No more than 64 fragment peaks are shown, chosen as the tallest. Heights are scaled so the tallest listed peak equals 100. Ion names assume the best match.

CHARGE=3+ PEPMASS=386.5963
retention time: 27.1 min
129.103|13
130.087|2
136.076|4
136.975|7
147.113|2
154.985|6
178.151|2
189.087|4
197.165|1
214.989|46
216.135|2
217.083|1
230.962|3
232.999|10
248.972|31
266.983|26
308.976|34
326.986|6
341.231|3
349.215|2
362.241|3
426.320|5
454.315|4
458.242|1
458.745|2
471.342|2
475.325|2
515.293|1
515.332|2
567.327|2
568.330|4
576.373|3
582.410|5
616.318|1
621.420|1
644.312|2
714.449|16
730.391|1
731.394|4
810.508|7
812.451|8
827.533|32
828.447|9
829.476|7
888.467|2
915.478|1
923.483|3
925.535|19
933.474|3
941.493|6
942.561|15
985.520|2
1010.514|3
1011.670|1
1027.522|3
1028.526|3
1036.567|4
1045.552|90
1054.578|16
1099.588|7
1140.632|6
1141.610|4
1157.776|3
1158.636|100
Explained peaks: y1 +K at 147.11; y3 +SK at 362.24; y4 +L at 475.33; y5 +T at 576.37; b3 +RLA at 341.23; b4 +L at 454.32; b5 +K at 582.41; b9 at 1011.67; y1-H2O at 129.10; y1-NH3 at 130.09; a4 at 426.32; prec at 1157.78
Proposed sequence: RLALKTLSKK
Assignment confidence: 90%
PTMs: none
Molecular formula: C52H100N16O13
Explained intensity: 7%
Backbone bonds with an ion: 6 of 9
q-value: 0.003
Protein: Pre-rRNA-processing protein TSR1 homolog (TSR1, Q2NL82)
Protein positions: 34-43
Precursor neutral mass: 1156.767 Da
Order not fixed by the main ion series: R1-A3, S8-K9

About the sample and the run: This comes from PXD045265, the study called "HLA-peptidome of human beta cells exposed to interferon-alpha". Sample source (organism): Homo sapiens. Experimental condition: strain: ECN90 beta-cell line; material: pancreatic beta cells; treatment: interferon-alpha; fraction: even HPLC fractions pool. Digestion protocol: none (no protease). Tandem mass spectra were obtained on Q Exactive HF.